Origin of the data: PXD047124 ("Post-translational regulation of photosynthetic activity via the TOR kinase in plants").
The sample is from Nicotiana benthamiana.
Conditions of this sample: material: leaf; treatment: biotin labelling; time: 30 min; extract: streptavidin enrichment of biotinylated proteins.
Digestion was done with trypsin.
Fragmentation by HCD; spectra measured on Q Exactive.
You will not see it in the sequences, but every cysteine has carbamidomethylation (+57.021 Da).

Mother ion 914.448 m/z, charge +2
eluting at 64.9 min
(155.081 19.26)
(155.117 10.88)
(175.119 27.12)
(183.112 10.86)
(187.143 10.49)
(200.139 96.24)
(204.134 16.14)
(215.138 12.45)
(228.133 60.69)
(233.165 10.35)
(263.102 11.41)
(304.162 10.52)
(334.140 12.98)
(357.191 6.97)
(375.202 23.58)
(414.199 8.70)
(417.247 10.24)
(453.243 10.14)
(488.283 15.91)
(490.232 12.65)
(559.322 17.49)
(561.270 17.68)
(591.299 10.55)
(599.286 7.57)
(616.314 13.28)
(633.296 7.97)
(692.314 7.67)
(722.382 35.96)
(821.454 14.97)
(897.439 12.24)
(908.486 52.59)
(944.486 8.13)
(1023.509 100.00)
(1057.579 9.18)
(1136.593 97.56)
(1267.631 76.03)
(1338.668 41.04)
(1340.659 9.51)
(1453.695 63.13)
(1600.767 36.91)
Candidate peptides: {"NLFDAMLDSVYAALER": 0.99}
Molecular formula: C81H126N20O26S; Theoretical neutral mass: 1826.8873 Da; Matched intensity: 82%; Cleavages seen: 14 of 15; Neutral mass: 1826.881 Da; Order taken from the database: N1-L2
Annotation:
1023.509 y9
1136.593 y10
200.139 a2
1267.631 y11
1453.695 y13
228.133 b2
908.486 y8
1338.668 y12
1600.767 y14
722.382 y6
175.119 y1
375.202 b3
561.270 b5
559.322 y5
488.283 y4
821.454 y7
334.140 internal-FDA
490.232 b4
263.102 internal-FD
304.162 y2
417.247 y3
692.314 b6
357.191 b3-H2O